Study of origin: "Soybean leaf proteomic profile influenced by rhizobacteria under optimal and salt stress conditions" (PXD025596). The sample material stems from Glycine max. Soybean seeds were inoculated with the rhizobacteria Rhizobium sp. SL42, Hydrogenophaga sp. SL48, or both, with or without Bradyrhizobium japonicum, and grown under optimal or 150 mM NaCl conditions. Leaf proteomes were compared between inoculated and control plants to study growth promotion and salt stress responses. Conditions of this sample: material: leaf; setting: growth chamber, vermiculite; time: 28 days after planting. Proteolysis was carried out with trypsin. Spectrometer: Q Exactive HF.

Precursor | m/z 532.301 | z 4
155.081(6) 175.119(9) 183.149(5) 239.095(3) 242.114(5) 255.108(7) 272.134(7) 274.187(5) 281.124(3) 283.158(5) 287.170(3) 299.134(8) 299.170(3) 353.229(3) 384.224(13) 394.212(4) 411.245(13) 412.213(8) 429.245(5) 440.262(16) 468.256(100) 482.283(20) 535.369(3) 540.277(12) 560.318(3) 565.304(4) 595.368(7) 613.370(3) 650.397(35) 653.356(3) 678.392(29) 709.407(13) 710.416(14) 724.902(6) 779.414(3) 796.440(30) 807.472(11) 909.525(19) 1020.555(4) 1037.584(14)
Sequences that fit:
- DRPVPIPGSGLQLSNIAHVR, probability 0.99
Chemical formula: C93H156N30O27
Theoretical neutral mass: 2125.1756 Da
Cleavages seen: 14 of 19
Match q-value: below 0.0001
Measured neutral mass: 2125.175 Da
Order not shown by the fragments: D1-R2, P3-V4, P7-G10
Labelled peaks:
155.081(6)[internal PG] 175.119(9)[y1] 183.149(5)[?] 239.095(3)[?] 242.114(5)[internal PGS] 255.108(7)[b2-NH3] 272.134(7)[b2] 274.187(5)[y2] 281.124(3)[?] 283.158(5)[b5++] 287.170(3)[?] 299.134(8)[internal PGSG] 299.170(3)[internal GLQ] 353.229(3)[internal RPV] 384.224(13)[y10+++] 394.212(4)[?] 411.245(13)[y3] 412.213(8)[?] 429.245(5)[?] 440.262(16)[a4] 468.256(100)[b4] 482.283(20)[y4] 535.369(3)[?] 540.277(12)[internal PGSGLQ] 560.318(3)[?] 565.304(4)[b5] 595.368(7)[y5] 613.370(3)[?] 650.397(35)[a6] 653.356(3)[?] 678.392(29)[b6] 709.407(13)[y6] 710.416(14)[?] 724.902(6)[y14++] 779.414(3)[y7-NH3] 796.440(30)[y7] 807.472(11)[?] 909.525(19)[y8] 1020.555(4)[y9-NH3] 1037.584(14)[y9]